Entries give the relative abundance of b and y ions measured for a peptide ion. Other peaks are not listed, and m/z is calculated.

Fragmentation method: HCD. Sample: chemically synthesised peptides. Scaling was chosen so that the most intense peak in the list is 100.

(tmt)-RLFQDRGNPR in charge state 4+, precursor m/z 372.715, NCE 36
136.589 7 y2²⁺
175.119 100 y1
193.639 32 b1²⁺
250.181 5 b2²⁺
272.172 100 y2
300.172 53 y5²⁺
323.716 16 b3²⁺
349.208 9 b6³⁺
357.686 20 y6²⁺
386.215 15 y3
386.271 6 b1
387.745 20 b4²⁺
406.230 18 b8³⁺
421.715 51 y7²⁺
443.236 70 y4
445.258 91 b5²⁺
495.249 43 y8²⁺
551.791 39 y9²⁺
646.424 8 b3
714.364 4 y6
889.509 8 b5

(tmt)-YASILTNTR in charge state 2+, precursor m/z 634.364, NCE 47
175.119 70 y1
276.167 25 y2
390.210 14 y3
393.234 43 b1
464.271 39 b2
491.257 11 y4
551.303 100 b3
604.341 7 y5
664.387 37 b4
717.425 3 y6
777.471 12 b5
804.457 4 y7
875.495 6 y8
878.518 2 b6

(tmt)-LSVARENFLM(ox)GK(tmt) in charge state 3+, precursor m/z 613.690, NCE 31
343.254 50 b1
378.750 25 b5²⁺
433.297 100 y2
529.355 25 b3
573.827 25 b8²⁺
580.333 75 y3
630.369 50 b9²⁺
693.417 25 y4
748.908 100 y11²⁺

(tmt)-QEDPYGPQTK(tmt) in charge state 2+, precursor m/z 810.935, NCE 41
358.229 24 b1
376.276 19 y1
477.323 18 y2
487.271 21 b2
602.298 100 b3
605.382 3 y3
699.351 5 b4
702.435 23 y4
759.456 32 y5
862.414 12 b5
919.436 9 b6
922.520 6 y6
1019.572 43 y7
1134.599 3 y8
1144.547 3 b8
1245.595 1 b9
1263.642 3 y9

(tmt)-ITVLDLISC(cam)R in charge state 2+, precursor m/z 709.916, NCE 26
175.119 14 y1
343.254 39 b1
422.182 5 y3
444.302 9 b2
543.370 11 b3
648.350 100 y5
656.454 9 b4
763.377 7 y6
771.481 93 b5
876.461 11 y7
884.565 11 b6
975.529 7 y8
997.649 16 b7
1076.577 32 y9
1084.682 5 b8
1244.712 2 b9

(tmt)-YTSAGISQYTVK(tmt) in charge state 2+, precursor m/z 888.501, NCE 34
376.276 100 y1
393.234 42 b1
475.344 30 y2
494.281 32 b2
576.392 32 y3
581.313 24 b3
652.350 33 b4
709.372 44 b5
739.455 25 y4
822.456 44 b6
867.514 14 y5
909.488 22 b7
954.546 50 y6
1037.547 17 b8
1067.630 10 y7
1124.651 26 y8
1195.688 12 y9
1200.610 17 b9
1282.720 16 y10
1301.657 18 b10
1383.768 26 y11
1400.726 16 b11

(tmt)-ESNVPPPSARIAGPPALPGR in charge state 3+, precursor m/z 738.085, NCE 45
175.119 31 y1
232.140 2 y2
329.193 24 y3
354.214 1 y7²⁺
359.213 22 b1
418.243 6 y9²⁺
442.277 6 y4
446.245 21 b2
513.314 3 y5
552.835 1 y11²⁺
560.288 100 b3
588.354 2 y12²⁺
610.367 8 y6
632.846 4 b10²⁺
659.356 58 b4
680.396 4 y14²⁺
707.420 11 y7
724.907 1 b12²⁺
728.923 7 y15²⁺
753.417 12 b13²⁺
756.409 4 b5
764.441 15 y8
777.449 13 y16²⁺
801.944 2 b14²⁺
826.983 2 y17²⁺
835.478 20 y9
850.470 1 b15²⁺
885.989 2 b16²⁺
927.521 3 y19²⁺
948.562 13 y10
1019.568 1 b19²⁺
1553.891 1 y16